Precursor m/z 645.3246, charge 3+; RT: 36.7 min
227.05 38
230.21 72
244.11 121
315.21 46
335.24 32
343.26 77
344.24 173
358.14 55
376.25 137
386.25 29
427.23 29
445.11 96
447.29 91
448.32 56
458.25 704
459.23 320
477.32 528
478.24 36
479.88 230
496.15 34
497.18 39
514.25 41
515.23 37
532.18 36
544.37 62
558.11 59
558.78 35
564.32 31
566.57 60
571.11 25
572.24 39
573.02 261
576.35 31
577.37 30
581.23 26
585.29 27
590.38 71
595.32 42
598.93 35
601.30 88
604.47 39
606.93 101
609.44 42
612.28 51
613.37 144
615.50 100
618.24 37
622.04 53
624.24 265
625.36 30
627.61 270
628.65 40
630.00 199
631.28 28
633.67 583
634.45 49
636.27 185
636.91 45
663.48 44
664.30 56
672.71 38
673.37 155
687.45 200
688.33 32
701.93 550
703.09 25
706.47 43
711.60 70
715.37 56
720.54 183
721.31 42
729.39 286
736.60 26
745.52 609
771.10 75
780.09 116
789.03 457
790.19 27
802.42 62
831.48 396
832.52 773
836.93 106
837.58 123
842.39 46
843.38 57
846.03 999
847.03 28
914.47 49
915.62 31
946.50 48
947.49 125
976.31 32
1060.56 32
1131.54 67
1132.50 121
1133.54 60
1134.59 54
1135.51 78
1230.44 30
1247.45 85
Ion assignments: 376.25 y_1 | 477.32 y_2 | 590.38 y_3 | 687.45 y_4 | 344.24 y_4^2 | 802.42 y_5 | 573.02 y_7^2 | 630.00 y_8^2 | 701.93 y_10^2 | 745.52 y_11^2 | 789.03 y_12^2 | 846.03 y_13^2 | 244.11 b_2 | 358.14 b_3 | 445.11 b_4 | 532.18 b_5 | 976.31 b_9 | 1132.50 b_10 | 1247.45 b_11 | 624.24 b_11^2 | 729.39 b_13^2 | 836.93 y_13-H2O^2 | 615.50 b_11-H2O^2 | 720.54 b_13-H2O^2 | 479.88 b_9-H2O^2 or y_6^2 | 780.09 b_14^2 or y_12-H2O^2 | 478.24 y_2 isotope | 688.33 y_4 isotope | 1133.54 b_10 isotope
Proposed peptides: {"DQNSSGSNWRDPITK(tmt)": 0.99}
Modified residues: a TMT 6/10/11-plex tag on K15
Molecular formula: C78[13C]4H129N24[15N]O29
Monoisotopic mass: 1932.9493 Da
Share of listed intensity explained: 49%
Protein: Pre-mRNA-splicing factor CWC22 homolog (CWC22, Q9HCG8)
Position in protein: 769-783

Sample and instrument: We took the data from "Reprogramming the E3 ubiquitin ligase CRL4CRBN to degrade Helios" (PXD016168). The sample comes from Homo sapiens. Recorded for this sample: run type: fraction series; strain: Jurkat; material: cells; health: T-cell acute lymphoblastic leukemia cell line; time: 4 hours; tmt channels: vehicle (DMSO) x3, ALV1 1 µM, ALV2 1 µM; fraction: 5. Proteins were cut into peptides with trypsin. The measurements used Orbitrap Fusion Lumos as the mass spectrometer and CID for fragmentation. Low-resolution MS/MS; allow 0.5 m/z on fragment masses.